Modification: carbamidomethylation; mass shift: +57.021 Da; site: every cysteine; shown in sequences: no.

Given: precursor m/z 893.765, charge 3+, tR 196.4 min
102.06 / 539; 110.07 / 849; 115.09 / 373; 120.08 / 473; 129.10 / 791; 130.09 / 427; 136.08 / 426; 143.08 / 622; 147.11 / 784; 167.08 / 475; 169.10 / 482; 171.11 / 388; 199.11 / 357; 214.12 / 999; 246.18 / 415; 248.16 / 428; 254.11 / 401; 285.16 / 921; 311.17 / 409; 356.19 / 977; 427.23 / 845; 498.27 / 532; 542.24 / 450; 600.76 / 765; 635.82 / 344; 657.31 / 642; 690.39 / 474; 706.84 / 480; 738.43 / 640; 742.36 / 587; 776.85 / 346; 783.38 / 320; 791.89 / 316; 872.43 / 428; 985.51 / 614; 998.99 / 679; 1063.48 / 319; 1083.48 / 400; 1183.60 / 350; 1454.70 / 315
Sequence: AAAAAAAATMALAAPSSPTPES[+79.9663]PTMLTK - 95%
Modified residues: phosphorylation on S22
Formula: C111H188N29O41PS2
Calculated mass: 2678.2697 Da
Intensity explained: 62%
Bonds covered: 13 of 27
Protein: Inner centromere protein (INCENP, Q9NQS7)
Species: Homo sapiens
Measured neutral mass: 2678.273 Da
Residues the ladder does not order: A8-A11, P15-T19, P20-S22, P23-L26
Peak identities: b3 (214.12), b5 (356.19), b4 (285.16), b6 (427.23), y1-H2O (129.10), y1 (147.11), b2 (143.08), b12 (985.51), imm(E) (102.06), b7 (498.27), internal AP (169.10), y6 (690.39), y9++ (542.24), b11 (872.43), y2 (248.16), y1-NH3 (130.09), y9 (1083.48), internal PT-CO (171.11), a2 (115.09), internal PT (199.11), y11-H3PO4 (1183.60), y14++ (776.85), y12-H3PO4++ (635.82), b10-H2O (783.38)

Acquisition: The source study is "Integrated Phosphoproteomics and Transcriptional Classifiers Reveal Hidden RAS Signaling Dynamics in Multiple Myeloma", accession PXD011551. The sample originates from Homo sapiens. Conditions of this sample: health: multiple myeloma; strain: AMO-1; extract: phosphopeptide enrichment (Fe3+-IMAC). The peptides result from digestion with trypsin. Which instrument and fragmentation? Q Exactive Plus and HCD.